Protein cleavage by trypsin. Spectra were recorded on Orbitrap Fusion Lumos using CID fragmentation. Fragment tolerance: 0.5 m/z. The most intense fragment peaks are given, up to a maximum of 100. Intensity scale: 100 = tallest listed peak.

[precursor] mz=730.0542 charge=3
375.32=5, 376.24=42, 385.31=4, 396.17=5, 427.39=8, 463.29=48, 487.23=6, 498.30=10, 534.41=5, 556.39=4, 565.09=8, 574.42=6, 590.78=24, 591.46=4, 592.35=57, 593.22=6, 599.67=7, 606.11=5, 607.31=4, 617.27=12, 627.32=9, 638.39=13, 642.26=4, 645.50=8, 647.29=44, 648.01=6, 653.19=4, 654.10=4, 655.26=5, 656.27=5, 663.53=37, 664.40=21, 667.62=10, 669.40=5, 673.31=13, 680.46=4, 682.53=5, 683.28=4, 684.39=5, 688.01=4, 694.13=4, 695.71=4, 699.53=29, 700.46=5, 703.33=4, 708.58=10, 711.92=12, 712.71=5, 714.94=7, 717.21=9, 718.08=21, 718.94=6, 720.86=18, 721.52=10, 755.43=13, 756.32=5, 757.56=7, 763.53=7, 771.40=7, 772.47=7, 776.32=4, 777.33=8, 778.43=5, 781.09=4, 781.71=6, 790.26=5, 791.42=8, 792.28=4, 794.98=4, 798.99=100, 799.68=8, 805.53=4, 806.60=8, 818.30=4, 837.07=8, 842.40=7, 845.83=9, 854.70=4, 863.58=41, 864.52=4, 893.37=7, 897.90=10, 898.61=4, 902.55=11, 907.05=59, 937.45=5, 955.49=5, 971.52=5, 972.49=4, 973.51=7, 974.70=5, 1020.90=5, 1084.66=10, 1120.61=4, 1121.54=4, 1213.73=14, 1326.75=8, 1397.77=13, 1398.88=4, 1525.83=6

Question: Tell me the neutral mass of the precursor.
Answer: Computed: 2187.141 Da. Method: (m/z − 1.00728) × 3.

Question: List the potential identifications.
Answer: VADVLEQSLEELAQAESK(+229.16)
Est. probability: 99%
Other contenders: n/a

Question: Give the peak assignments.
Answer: 376.24 [y1] | 463.29 [y2] | 592.35 [y3] | 663.53 [y4] | 791.42 [y5] | 617.27 [y9++] | 717.21 [y11++] | 845.83 [y13++] | 902.55 [y14++] | 385.31 [b4] | 498.30 [b5] | 627.32 [b6] | 755.43 [b7] | 842.40 [b8] | 955.49 [b9] | 1084.66 [b10] | 1213.73 [b11] | 1326.75 [b12] | 1397.77 [b13] | 699.53 [b13++] | 1525.83 [b14] | 798.99 [b15++] | 863.58 [b16++] | 907.05 [b17++] | 708.58 [y11-H2O++] | 837.07 [y13-H2O++] | 897.90 [b17-H2O++] | 593.22 [y3 M+1] | 756.32 [b7 M+1] | 792.28 [y5 M+1] | 1398.88 [b13 M+1]

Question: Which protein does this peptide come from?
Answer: 2-aminomuconic semialdehyde dehydrogenase (Aldh8a1, D3ZXY4), residues 76 to 93; it is shared, with other genes numbering 1.

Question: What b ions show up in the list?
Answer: b4, b5, b6, b7, b8, b9, b10, b11, b12, b13, b14, b15, b16 and b17.